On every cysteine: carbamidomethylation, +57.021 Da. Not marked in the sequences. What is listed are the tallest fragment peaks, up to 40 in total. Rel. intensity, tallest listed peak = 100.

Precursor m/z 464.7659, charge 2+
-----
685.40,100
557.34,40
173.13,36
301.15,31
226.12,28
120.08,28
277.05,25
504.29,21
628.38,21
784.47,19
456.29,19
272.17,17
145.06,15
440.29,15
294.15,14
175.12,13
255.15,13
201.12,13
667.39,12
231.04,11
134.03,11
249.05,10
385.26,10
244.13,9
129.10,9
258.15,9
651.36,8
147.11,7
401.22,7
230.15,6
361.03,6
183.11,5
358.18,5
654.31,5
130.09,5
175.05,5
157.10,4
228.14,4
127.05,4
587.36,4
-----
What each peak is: int. VG-CO (129.10), b1 (145.06), int. VG (157.10), y1 (175.12), b2-H2O (226.12), int. VGA (228.14), b2 (244.13), y2-NH3 (255.15), y2 (272.17), b3 (301.15), y3 (385.26), y4 (456.29), y5 (557.34), y6 (628.38), y7-H2O (667.39), y7 (685.40), y8 (784.47)
Proposed peptide: (+43.01)-TVGATALPR, 0.99
PTMs: carbamylation on the N-terminus | Formula: C39H69N13O13 | Mass error: +3.7 ppm | Share of listed intensity explained: 58% | From protein: T-complex protein 1 subunit theta (CCT8, P50990) | Taxon: Homo sapiens

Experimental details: Sample source (organism): Homo sapiens. Recorded for this sample: strain: HEK293T; material: cells; method: Q Exactive, data-dependent MS/MS. Protease for the digest: trypsin. Fragmentation by HCD.